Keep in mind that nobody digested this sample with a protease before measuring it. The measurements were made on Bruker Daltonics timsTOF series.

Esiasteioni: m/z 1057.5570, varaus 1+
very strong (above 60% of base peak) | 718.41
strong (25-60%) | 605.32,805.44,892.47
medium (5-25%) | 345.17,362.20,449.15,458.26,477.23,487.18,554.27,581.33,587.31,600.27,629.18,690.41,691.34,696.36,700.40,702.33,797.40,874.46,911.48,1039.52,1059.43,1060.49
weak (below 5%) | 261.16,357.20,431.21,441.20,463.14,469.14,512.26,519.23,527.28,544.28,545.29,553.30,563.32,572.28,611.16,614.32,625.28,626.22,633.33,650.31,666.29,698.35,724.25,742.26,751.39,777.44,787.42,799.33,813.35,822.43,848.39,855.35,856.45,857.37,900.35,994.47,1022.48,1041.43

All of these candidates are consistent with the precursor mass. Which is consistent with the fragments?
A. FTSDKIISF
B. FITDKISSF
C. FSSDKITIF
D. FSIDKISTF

B, sequence FITDKISSF. Matching b and y ions: 2 for A, 10 for B, 1 for C and 1 for D.

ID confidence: 0.99
Annotation:
718.41 → b6
605.32 → b5
805.44 → b7
892.47 → b8
797.40 → y7
874.46 → b8-H2O
700.40 → b6-H2O
477.23 → b4
458.26 → internal ITDK
345.17 → internal TDK
581.33 → y5
696.36 → y6
587.31 → b5-H2O
690.41 → a6
362.20 → b3
777.44 → a7
261.16 → b2
563.32 → y5-H2O
787.42 → b7-H2O